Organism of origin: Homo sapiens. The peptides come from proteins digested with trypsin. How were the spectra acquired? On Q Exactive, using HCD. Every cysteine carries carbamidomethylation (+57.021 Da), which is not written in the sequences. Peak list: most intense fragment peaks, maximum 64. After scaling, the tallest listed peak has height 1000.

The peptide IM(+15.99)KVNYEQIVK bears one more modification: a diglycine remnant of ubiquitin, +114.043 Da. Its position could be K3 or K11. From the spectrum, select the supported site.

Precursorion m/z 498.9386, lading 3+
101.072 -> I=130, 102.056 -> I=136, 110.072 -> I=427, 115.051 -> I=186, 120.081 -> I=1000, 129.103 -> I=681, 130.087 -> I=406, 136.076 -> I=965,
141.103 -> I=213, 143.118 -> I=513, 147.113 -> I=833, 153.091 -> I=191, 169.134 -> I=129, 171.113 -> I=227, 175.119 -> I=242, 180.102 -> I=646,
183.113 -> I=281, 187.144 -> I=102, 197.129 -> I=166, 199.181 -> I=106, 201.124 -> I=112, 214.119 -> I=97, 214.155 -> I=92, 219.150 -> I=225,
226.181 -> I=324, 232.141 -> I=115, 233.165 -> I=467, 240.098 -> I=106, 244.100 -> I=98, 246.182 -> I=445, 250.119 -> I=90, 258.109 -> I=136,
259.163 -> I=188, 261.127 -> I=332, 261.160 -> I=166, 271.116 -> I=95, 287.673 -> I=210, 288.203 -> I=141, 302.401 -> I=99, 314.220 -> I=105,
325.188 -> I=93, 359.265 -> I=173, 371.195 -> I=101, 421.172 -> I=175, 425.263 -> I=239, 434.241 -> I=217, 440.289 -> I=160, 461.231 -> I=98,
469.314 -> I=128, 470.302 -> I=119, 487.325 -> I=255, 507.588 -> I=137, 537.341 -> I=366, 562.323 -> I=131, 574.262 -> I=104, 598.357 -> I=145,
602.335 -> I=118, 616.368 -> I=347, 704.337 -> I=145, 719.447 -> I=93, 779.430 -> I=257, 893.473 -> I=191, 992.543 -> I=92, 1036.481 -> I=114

The site of modification is K3; the peptide is IM(+15.99)K(+114.04)VNYEQIVK. The modification must be on K3, not on K11, to fit y1 at 147.113, y2 at 246.182 and y5 at 616.368.

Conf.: 99%
Labelled peaks:
immonium Q 101.072
immonium E 102.056
y1-H2O 129.103
y1-NH3 130.087
immonium Y 136.076
y1 147.113
b2-CH4SO 197.129
y2 246.182
b2 261.127
y3 359.265
internal EQI 371.195
internal YEQ 421.172
y4-H2O 469.314
y4-NH3 470.302
y4 487.325
y5-H2O 598.357
b4 602.335
y5 616.368
y6 779.430
y7 893.473
y8 992.543